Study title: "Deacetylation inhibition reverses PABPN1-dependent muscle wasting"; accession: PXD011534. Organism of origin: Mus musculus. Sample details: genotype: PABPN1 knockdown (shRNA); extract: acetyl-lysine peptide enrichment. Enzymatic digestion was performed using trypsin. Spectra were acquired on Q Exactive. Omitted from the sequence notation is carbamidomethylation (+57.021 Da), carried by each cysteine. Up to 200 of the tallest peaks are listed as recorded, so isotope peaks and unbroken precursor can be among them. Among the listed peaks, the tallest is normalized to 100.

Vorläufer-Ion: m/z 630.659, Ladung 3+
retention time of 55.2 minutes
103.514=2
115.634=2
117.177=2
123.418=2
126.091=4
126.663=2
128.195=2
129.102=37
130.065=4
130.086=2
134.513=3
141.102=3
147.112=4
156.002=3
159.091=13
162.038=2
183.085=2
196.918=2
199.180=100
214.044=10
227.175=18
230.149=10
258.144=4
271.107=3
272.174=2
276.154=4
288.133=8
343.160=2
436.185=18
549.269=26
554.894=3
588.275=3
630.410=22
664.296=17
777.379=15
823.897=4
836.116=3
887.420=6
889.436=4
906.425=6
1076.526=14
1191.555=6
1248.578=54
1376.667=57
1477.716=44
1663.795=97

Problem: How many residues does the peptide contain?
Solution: 15 residues in total.

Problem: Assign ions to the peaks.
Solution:
- 147.112: y1
- 276.154: y2
- 436.185: y3
- 549.269: y4
- 664.296: y5
- 777.379: y6
- 906.425: y7
- 1076.526: y8
- 1191.555: y9
- 1248.578: y10
- 1376.667: y11
- 1477.716: y12
- 1663.795: y13
- 227.175: b2
- 129.102: y1-H2O
- 130.086: y1-NH3
- 258.144: y2-H2O
- 130.065: y2-NH3 2+
- 199.180: a2
- 230.149: internal TK
- 288.133: internal WT
- 343.160: internal GDK[+42.0106]
- 126.091: immonium K(ac)-NH3
- 159.091: immonium W

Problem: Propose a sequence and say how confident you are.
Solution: {"IIWTKGDK[+42.0106]ELDLCEK": 0.99}

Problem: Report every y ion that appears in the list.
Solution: y1, y2, y3, y4, y5, y6, y7, y8, y9, y10, y11, y12 and y13.